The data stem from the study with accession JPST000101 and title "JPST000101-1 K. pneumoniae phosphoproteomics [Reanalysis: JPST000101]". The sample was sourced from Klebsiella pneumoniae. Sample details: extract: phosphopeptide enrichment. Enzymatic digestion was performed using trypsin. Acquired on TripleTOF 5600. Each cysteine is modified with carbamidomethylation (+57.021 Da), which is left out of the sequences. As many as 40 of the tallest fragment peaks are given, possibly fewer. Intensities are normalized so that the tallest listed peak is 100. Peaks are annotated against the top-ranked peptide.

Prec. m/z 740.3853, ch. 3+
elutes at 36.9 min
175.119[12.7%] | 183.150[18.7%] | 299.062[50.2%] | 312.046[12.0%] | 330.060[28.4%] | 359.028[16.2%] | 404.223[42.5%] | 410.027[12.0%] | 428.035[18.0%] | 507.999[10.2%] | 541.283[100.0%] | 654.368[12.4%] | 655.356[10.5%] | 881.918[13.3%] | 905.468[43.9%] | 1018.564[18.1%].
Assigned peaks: {"175.12": "y1", "404.22": "y4", "541.28": "y5", "654.37": "y6", "905.47": "y8"}
Assignment: KVVLEGDEETTINHIHATGR (high)
Modified residues: none
Precursor error: -0.1 ppm
Cleavages seen: 5 of 19
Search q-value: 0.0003
Source protein: Stationary-phase-induced ribosome-associated protein (sra, A0A0W8AU70)
Species: Klebsiella pneumoniae
Residues the ladder does not order: K1-I12, N13-H14, A17-G19